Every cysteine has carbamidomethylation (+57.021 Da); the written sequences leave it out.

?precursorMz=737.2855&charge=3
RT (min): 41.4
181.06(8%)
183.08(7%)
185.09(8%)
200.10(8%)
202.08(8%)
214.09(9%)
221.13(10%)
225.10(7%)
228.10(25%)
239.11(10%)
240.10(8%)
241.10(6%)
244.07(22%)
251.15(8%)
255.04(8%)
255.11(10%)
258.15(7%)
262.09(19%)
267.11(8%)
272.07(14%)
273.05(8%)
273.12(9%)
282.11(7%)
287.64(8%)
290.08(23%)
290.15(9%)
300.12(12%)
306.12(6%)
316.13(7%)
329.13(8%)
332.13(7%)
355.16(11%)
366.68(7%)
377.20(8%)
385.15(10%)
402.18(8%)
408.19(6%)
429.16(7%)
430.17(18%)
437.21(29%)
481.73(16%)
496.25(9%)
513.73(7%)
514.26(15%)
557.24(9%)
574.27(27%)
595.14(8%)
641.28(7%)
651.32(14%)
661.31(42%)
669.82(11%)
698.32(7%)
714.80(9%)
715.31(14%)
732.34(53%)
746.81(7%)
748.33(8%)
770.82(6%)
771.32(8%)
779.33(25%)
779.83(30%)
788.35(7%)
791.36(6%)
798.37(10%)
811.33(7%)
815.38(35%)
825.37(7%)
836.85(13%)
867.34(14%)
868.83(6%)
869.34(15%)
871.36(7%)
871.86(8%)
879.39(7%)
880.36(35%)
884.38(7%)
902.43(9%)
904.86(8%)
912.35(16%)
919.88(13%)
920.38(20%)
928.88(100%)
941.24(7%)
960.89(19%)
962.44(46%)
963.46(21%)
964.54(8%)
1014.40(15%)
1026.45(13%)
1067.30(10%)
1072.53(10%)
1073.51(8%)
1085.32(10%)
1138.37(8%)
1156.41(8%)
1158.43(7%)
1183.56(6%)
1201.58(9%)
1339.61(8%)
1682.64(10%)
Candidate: ECPSDECGAGVFM[Oxidation]ASHFDR, carrying a sodium ion in place of a proton (+21.982 Da) at an undetermined site
Confidence: 0.90
What each peak is: 262.09 a2 | 272.07 b2-18 | 273.12 y2-17 | 282.11 int PSD-18 | 287.64 y4^2 | 290.08 b2 | 290.15 y2 | 300.12 int PSD | 366.68 y6^2 | 437.21 y3 | 481.73 y8-64^2 | 513.73 y8^2 | 557.24 y4-17 | 574.27 y4 | 661.31 y5 | 715.31 y6-17 | 732.34 y6 | 779.33 y14-64^2 | 779.83 y14-64^2 isotope | 811.33 y14^2 | 815.38 y7-64 | 836.85 y15-64^2 | 868.83 y15^2 | 879.39 y7 | 880.36 y16-64^2 | 912.35 y16^2 | 928.88 y17-64^2 | 960.89 y17^2 | 962.44 y8-64 | 1026.45 y8 | 1067.30 b10-18 | 1085.32 b10

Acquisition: The peptides come from proteins digested with trypsin. MS instrument: Q Exactive | fragmentation: HCD.